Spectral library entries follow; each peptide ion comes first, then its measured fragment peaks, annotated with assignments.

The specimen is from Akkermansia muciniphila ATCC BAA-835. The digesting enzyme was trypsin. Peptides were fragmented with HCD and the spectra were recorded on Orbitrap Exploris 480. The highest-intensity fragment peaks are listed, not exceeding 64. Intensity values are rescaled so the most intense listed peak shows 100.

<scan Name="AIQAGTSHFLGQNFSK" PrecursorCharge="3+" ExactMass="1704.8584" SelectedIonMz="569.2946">
<MZ>101.07 110.07 120.08 129.10 130.09 147.11 155.08 157.13 172.11 175.12 183.08 183.15 185.13 185.17 200.10 234.15 242.15 313.19 356.16 381.21 454.20 495.25 496.25 501.92 516.79 537.24 539.28 554.82 562.27 564.25 565.24 582.79 601.27 604.35 618.34 623.32 633.32 652.82 653.32 661.83 680.34 688.36 688.84 697.34 712.30 712.40 714.36 743.86 752.37 752.86 759.45 761.38 793.42 802.46 802.96 825.39 899.44 927.00 940.49 1010.47 1077.55 1124.52 1164.59 1322.64</MZ>
<rel_int>22 9 15 12 5 10 6 100 5 4 4 6 22 4 5 17 4 12 4 9 3 10 4 20 4 5 15 4 5 4 6 9 5 4 5 4 7 4 4 30 37 10 5 44 5 5 5 11 31 72 9 18 28 5 21 7 4 7 28 4 9 5 4 4</rel_int>
<ion>"imm. Q" "imm. H" "imm. F" "y1-H2O" "y1-NH3" "y1" "" "a2" "int(QA-CO)" "" "" "" "b2" "" "int(QA)" "y2" "int(IQ)" "b3" "" "y3" "" "y4" "" "" "" "" "y9++" "" "" "" "" "y10++" "" "" "" "y5" "y11++" "y12-H2O++" "y12-H2O++ isotope" "y12++" "y6" "" "" "y13++" "" "" "" "" "y14-H2O++" "y14-NH3++" "" "y14++" "y7" "" "" "" "" "" "y8" "" "y9" "" "y10" "y12"</ion>
</scan>
Posterior probability: 99%

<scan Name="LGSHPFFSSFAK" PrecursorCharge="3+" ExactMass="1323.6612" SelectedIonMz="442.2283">
<MZ>110.07 116.07 120.08 129.10 130.09 143.12 147.11 171.11 175.12 187.11 197.10 200.14 217.13 218.15 220.12 225.10 232.14 234.10 236.11 245.13 246.10 254.12 264.11 265.10 282.12 304.13 325.19 329.13 343.20 345.22 365.22 367.21 386.21 392.20 395.21 444.25 452.25 458.31 465.74 498.25 525.26 526.24 534.27 539.28 542.31 548.25 573.77 597.79 606.30 627.40 639.33 655.39 685.33 686.35 695.32 740.48 741.35 768.47 829.36 833.42 846.44 930.47 976.44 1065.48</MZ>
<rel_int>57 14 35 29 11 4 18 4 5 4 5 4 10 13 4 13 6 11 4 7 25 6 20 4 35 4 16 14 12 11 7 5 4 4 5 7 10 6 12 8 10 4 12 18 8 4 6 4 38 7 4 19 4 26 6 6 4 10 6 18 4 100 4 5</rel_int>
<ion>"imm. H" "" "imm. F" "y1-H2O" "y1-NH3" "a2" "y1" "b2" "" "" "int(SH-CO)" "y2-H2O" "int(PF-CO)" "y2" "" "int(SH)" "" "" "" "int(PF)" "" "" "int(GSH-H2O)" "" "int(GSH)" "" "" "" "" "" "y3" "a4" "" "int(PFF)" "b4" "" "y4" "" "y8++" "" "y9-H2O++" "" "y9++" "y5" "" "" "" "" "y11++" "" "b6" "" "" "y6" "" "" "" "" "" "y7" "" "y8" "" ""</ion>
</scan>
Posterior probability: 99%